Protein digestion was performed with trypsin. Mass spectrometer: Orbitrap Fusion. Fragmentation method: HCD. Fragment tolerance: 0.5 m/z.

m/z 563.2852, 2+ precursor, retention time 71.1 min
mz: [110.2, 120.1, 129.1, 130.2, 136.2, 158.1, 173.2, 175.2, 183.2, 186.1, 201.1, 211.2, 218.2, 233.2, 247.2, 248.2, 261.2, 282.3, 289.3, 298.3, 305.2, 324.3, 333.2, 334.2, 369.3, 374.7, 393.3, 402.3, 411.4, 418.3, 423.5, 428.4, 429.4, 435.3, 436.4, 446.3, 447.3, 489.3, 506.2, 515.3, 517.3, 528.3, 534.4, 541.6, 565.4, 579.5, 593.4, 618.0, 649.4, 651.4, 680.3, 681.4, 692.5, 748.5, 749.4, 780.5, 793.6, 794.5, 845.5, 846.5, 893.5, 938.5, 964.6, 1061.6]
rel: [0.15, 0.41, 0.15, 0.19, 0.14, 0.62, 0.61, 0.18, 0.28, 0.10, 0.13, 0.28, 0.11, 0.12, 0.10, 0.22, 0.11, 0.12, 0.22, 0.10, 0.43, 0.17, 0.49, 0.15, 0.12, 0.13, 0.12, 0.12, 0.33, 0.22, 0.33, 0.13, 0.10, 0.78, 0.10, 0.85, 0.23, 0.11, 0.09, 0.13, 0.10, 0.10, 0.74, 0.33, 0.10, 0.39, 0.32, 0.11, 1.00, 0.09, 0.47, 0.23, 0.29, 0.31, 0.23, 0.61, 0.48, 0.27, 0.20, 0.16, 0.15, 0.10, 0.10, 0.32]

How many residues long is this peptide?
The peptide has 10 residues.

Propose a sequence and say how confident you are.
QGIM(+15.99)SFLEGK (fairly confident)

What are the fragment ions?
y4+ or b4+ 446.3; a2+ 158.1; y3+ 333.2; b7+ 793.6; y6+ or b6+ 680.3; immonium F 120.1; y5+ 593.4; b7+ isotope 794.5; a4+ 418.3; y1-NH3+ 130.2; y1-H2O+ 129.1; b4-H2O+ or y4-H2O+ 428.4; b5-H2O+ 515.3; b3-NH3+ 282.3; b2+ 186.1

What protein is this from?
Ankyrin repeat and protein kinase domain-containing protein 1 (ANKK1, Q8NFD2), residues 738 to 747.

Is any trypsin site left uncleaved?
None present.